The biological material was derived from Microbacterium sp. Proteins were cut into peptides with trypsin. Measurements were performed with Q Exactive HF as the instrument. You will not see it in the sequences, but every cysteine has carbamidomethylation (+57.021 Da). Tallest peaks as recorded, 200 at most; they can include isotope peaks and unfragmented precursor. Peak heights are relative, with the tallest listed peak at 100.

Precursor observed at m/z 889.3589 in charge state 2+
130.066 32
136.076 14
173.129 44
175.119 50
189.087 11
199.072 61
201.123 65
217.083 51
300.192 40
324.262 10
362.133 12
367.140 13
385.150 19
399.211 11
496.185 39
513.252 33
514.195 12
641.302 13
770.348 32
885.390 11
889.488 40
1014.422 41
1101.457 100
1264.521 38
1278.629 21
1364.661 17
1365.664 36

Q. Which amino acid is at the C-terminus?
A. R, arginine.

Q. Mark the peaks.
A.
m/z 175.119: y1
m/z 399.211: y3
m/z 513.252: y4
m/z 770.348: y6
m/z 885.390: y7
m/z 1014.422: y8
m/z 1101.457: y9
m/z 1264.521: y10
m/z 385.150: b3
m/z 514.195: b4
m/z 367.140: b3-H2O
m/z 496.185: b4-H2O
m/z 189.087: int(SE-CO)
m/z 199.072: int(SE-H2O)
m/z 217.083: int(SE)
m/z 136.076: imm Y

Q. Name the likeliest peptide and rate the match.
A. [Gln->pyro-Glu]-QWSEYSEDEQNSHR (99%)

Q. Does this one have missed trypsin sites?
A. None were missed.

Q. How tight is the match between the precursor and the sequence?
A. Computed m/z 889.3561, giving +3.2 ppm error.